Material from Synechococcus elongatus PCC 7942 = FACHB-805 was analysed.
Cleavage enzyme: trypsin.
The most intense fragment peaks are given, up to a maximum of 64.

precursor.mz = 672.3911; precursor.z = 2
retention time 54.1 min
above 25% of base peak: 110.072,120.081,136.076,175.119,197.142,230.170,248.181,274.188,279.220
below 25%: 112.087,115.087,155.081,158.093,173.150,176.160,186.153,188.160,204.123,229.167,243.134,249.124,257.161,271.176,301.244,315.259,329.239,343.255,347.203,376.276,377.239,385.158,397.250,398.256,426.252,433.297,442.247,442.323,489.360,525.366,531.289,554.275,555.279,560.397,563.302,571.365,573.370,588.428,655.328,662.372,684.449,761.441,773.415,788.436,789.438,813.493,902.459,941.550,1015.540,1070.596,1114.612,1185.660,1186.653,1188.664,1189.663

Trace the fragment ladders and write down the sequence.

With m/z 672.3911 and charge 2+, the precursor has a neutral mass of 1342.768 Da.

The y ladder begins at 19.018 (water plus a proton) and is read from the C-terminus:
y1 175.119: +156.101 = R
y2 274.188: +99.069 = V
y4 531.289: +257.101 = a gap that fits A + W, or C(+57.02) + P, or E + Q (order open)
y6 773.415: +242.126 = a gap that fits E + L/I (order open)
y7 902.459: +129.044 = E
y8 1015.540: +113.081 = L/I
What is left from the last y ion to MH+: 328.23 = V with the terminal +229.16

From a start of one proton (1.007), the b ions read from the N-terminal end:
b1 329.239: +328.232 = V with the terminal +229.16
b2 442.323: +113.084 = L/I
b3 571.365: +129.042 = E
b4 684.449: +113.084 = L/I
b5 813.493: +129.044 = E
b6 941.550: +128.057 = Q
b7 1070.596: +129.046 = E
Subtract the last b ion from the whole peptide (MH+, less water): 255.17 = a gap that fits R + V (order open)

Match: (+229.16)-VLEIEQEVR, calculated mass 1342.766 Da. Caveat: nothing in these steps tells L from I.

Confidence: firm, 99%
Peaks accounted for: {"175.12": "y1 +R", "274.19": "y2 +V", "531.29": "y4 +QE", "773.42": "y6 +IE", "902.46": "y7 +E", "1015.54": "y8 +L", "329.24": "b1 +(+229.16)-V", "442.32": "b2 +L", "571.37": "b3 +E", "684.45": "b4 +I", "813.49": "b5 +E", "941.55": "b6 +Q", "1070.60": "b7 +E", "158.09": "y1-NH3", "257.16": "y2-NH3", "301.24": "a1", "112.09": "R-NH3 immonium", "230.17": "cleaved tag"}
Likely interfering peptide: (+229.16)-GFEVVLAHDGAAGVDTAR, charge 3, m/z 672.02; its peaks: y3 347.20, b3 563.30, b4 662.37, b5 761.44